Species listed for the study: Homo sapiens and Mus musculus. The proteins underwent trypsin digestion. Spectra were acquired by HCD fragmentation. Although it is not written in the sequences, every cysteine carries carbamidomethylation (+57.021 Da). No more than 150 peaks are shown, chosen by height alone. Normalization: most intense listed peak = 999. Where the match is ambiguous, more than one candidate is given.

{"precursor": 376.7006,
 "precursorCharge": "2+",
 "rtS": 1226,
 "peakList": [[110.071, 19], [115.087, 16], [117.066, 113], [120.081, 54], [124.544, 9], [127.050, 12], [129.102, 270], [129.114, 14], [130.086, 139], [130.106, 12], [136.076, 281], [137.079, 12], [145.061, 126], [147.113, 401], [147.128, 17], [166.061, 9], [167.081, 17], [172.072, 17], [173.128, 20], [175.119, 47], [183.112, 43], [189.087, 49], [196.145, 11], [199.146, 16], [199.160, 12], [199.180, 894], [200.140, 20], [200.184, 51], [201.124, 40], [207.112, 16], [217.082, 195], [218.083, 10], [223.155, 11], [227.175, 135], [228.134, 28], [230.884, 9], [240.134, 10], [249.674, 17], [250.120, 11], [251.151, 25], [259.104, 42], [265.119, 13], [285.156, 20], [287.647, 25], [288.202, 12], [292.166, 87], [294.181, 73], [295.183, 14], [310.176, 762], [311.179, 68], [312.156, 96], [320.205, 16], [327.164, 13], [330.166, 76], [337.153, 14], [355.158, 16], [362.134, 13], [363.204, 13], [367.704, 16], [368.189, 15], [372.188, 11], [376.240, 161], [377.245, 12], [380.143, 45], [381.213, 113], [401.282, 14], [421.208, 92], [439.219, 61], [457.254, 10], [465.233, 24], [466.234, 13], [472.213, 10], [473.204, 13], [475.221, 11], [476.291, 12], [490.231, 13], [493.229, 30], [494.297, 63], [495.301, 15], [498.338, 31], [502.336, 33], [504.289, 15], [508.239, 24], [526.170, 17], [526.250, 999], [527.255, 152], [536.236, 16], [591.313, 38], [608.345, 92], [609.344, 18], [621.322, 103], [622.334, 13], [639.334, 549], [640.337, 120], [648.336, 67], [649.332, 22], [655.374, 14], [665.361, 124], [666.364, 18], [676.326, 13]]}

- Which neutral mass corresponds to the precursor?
  751.387 Da. Working: subtract the proton mass 1.00728 from the m/z, then multiply by 2.

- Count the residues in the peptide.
  Peptide length = 7 residues.

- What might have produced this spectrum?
  1. SGNLSFK: almost certain

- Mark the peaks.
  147.11: y1, 294.18: y2, 381.21: y3, 494.30: y4, 608.35: y5, 665.36: y6, 145.06: b2, 259.10: b3, 372.19: b4, 129.10: y1-H2O, 130.09: y1-NH3, 363.20: y3-H2O, 476.29: y4-H2O, 591.31: y5-NH3, 648.34: y6-NH3, 127.05: b2-H2O, 355.16: b4-NH3, 117.07: a2, 368.19: prec-NH3++, 285.16: int(GNL), 120.08: F immonium, 130.11: y1-H2O M+1, 295.18: y2 M+1, 495.30: y4 M+1, 609.34: y5 M+1, 666.36: y6 M+1

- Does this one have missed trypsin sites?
  It has none.

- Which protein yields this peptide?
  Glucosamine-6-phosphate deaminase 2 (Gnpda2, Q9CRC9, Mus musculus), residues 58 to 64.

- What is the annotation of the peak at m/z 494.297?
  The signal at m/z 494.297 is annotated y4: the last 4 residues (LSFK), charge 1+.